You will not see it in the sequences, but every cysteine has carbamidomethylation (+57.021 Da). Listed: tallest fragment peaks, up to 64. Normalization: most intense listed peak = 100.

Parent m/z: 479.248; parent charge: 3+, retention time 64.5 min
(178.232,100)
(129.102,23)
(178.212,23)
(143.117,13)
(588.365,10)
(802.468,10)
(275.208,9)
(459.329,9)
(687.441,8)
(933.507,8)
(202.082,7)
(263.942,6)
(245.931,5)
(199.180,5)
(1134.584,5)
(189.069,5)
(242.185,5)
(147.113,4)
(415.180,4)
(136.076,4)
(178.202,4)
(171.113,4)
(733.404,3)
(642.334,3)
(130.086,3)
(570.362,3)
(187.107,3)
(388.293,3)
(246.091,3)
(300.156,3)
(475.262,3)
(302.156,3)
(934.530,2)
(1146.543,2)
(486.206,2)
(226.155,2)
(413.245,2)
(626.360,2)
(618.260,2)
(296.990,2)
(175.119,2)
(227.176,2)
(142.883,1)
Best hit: MGLSNMDVEALKK (prob. 99%)
Modified residues: none
Theoretical neutral mass: 1434.7211 Da
Backbone bonds with an ion: 10 of 12
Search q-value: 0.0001
Protein's organism: Arabidopsis thaliana
Observed mass: 1434.722 Da
Marked peaks: 147.11 = y(1)+ +K | 275.21 = y(2)+ +K | 388.29 = y(3)+ +L | 459.33 = y(4)+ +A | 588.37 = y(5)+ +E | 687.44 = y(6)+ +V | 802.47 = y(7)+ +D | 933.51 = y(8)+ +M | 1134.58 = y(10)+ +SN | 189.07 = b(2)+ +MG | 302.16 = b(3)+ +L | 129.10 = y(1)-H2O+ | 130.09 = y(1)-NH3+ | 570.36 = y(5)-H2O+ | 486.21 = b(5)-NH3+ | 300.16 = internal VEA | 415.18 = internal DVEA

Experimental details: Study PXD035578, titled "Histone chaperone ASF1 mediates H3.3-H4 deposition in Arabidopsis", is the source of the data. The sample analysed here came from Arabidopsis thaliana. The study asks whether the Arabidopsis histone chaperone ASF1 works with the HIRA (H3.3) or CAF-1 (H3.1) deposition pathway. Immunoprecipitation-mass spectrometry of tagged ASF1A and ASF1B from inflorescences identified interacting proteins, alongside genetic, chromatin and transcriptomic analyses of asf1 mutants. The sample: strain: Col-0; method: IP-MS, 140 min gradient, Orbitrap. The protease used was trypsin. The peptide ions were fragmented by HCD.